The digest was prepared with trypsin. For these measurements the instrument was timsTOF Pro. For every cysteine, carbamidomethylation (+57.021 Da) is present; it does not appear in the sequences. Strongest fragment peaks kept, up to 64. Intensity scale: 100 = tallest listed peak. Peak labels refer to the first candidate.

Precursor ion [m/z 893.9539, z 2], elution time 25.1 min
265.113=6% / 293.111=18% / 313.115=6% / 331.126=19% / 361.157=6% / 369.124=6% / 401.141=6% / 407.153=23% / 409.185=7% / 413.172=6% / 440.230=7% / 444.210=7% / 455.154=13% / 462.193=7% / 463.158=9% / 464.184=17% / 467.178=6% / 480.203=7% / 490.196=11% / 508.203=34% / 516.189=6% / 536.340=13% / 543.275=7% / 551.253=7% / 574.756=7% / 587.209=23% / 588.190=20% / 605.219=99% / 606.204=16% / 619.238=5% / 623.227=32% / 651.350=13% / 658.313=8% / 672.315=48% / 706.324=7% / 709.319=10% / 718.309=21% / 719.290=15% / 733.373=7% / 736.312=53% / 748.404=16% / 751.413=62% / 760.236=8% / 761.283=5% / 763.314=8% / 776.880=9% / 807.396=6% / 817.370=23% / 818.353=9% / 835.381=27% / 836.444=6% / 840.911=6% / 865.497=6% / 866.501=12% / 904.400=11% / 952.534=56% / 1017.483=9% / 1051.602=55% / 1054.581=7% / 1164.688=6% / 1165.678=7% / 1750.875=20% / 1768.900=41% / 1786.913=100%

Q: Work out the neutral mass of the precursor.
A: Neutral mass: 1785.893 Da; formula: (m/z − 1.00728) × 2.

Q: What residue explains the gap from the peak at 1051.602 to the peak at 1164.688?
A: Between the peaks lies a gap of 113.086, matching leucine or isoleucine (L/I), for which the residue mass is 113.084.

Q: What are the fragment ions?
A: a2 = 265.113, b2 = 293.111, internal NTD-H2O = 313.115, internal NTD = 331.126, b3 = 407.153, internal NTDI = 444.210, b4-H2O = 490.196, b4 = 508.203, y4 = 536.340, b5-H2O = 605.219, b5-NH3 = 606.204, b5 = 623.227, b6-H2O = 718.309, b6-NH3 = 719.290, b6 = 736.312, b7-H2O = 817.370, b7-NH3 = 818.353, b7 = 835.381, y7 = 865.497, b8-H2O = 904.400, y8 = 952.534, b9-H2O = 1017.483, y9 = 1051.602, y10 = 1164.688, parent = 1786.913

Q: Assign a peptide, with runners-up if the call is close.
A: EYNTDIVSITDYILK (prob. 0.99)

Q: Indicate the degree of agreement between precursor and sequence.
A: The error is -5.8 ppm, given a calculated m/z of 893.9591.

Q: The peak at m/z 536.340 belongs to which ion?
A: What appears at m/z 536.340 is y4, namely the last 4 residues (YILK), charge 1+.

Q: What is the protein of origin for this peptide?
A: Vacuolar protein sorting-associated protein 8 (VPS8, P39702), residues 881 to 895.

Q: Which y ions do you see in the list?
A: y4, y7, y8, y9 and y10.